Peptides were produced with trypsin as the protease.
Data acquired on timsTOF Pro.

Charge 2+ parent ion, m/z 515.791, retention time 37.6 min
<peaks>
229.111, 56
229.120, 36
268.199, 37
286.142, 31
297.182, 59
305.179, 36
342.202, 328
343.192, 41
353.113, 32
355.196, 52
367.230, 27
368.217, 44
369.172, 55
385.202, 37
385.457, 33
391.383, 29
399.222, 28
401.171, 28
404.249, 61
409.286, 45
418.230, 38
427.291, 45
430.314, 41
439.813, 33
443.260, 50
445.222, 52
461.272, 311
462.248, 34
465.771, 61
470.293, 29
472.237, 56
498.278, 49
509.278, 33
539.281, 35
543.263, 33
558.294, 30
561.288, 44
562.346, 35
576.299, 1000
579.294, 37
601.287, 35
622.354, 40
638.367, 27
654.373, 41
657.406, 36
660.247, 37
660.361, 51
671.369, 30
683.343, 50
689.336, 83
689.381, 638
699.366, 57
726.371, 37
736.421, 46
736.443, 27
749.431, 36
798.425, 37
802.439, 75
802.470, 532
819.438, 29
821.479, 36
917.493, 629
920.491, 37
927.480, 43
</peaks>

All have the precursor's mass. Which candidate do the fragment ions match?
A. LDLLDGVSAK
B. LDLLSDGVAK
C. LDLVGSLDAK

A fits best.

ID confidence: confident
Marked peaks: 305.18: y3 | 404.25: y4 | 461.27: y5 | 576.30: y6 | 689.38: y7 | 802.47: y8 | 917.49: y9 | 229.12: b2 | 342.20: b3 | 443.26: y5-H2O | 671.37: y7-H2O | 286.14: int LDG | 399.22: int LLDG